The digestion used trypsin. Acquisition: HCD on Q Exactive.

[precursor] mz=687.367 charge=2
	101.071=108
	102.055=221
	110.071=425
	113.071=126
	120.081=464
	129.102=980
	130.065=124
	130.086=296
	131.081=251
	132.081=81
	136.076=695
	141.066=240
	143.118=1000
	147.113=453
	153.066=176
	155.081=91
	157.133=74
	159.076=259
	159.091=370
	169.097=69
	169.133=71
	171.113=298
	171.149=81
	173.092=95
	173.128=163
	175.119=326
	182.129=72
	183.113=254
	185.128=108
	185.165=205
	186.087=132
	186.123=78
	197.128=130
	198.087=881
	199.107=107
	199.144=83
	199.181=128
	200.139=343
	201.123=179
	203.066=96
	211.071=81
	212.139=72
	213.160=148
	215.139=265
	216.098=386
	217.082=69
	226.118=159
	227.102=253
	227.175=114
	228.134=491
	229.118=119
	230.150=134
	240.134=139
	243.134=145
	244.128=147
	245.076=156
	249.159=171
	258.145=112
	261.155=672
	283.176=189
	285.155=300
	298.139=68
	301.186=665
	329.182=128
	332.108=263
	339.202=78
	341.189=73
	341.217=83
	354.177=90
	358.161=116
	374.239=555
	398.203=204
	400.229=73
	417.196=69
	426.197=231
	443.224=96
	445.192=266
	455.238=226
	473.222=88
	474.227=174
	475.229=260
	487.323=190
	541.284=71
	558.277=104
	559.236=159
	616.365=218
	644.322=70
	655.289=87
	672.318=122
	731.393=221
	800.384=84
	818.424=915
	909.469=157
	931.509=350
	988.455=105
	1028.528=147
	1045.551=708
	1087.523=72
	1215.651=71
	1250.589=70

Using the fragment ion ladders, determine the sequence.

The precursor appears at m/z 687.367 with charge 2+; its neutral mass is 1372.719 Da.

y ions, from the C-terminus, starting at water plus a proton (19.018):
y1 147.113: +128.095 = K
y2 261.155: +114.042 = N
y3 374.239: +113.084 = L/I
y4 487.323: +113.084 = L/I
y5 616.365: +129.042 = E
y6 731.393: +115.028 = D
y7 818.424: +87.031 = S
y8 931.509: +113.085 = L/I
y9 1045.551: +114.042 = N
y11 1215.651: +170.100 = a gap, perhaps A + V, or G + L/I
Remainder from the last y ion to MH+: 158.08 = a gap, perhaps A + S, or G + T

Stepping through the b ions from the N-terminus, beginning from a proton (1.007):
b2 159.076: +158.069 = a gap, perhaps A + S, or G + T
b3 216.098: +57.022 = G
b4 329.182: +113.084 = L/I
b5 443.224: +114.042 = N

These steps get as far as [158.069]GLNLSDELLNK, leaving the gaps open. I and L are not distinguished.

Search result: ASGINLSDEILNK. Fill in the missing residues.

158.069: AS, 158.069 by calculation
The whole peptide comes to 1372.720 Da, against 1372.719 measured.

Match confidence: 0.99
Marked peaks:
102.06 immonium E
129.10 y1-18
130.09 y1-17
131.08 a2
141.07 b2-18
147.11 y1
159.08 b2
198.09 b3-18
216.10 b3
240.13 internal-SGI-18
244.13 y2-17
258.15 internal-SGI
261.16 y2
285.16 internal-GIN
301.19 a4
329.18 b4
332.11 internal-SDE
341.22 internal-INL
358.16 internal-DEI
374.24 y3
426.20 b5-17
443.22 b5
445.19 internal-LSDE
487.32 y4
616.37 y5
731.39 y6
818.42 y7
931.51 y8
1028.53 y9-17
1045.55 y9
1215.65 y11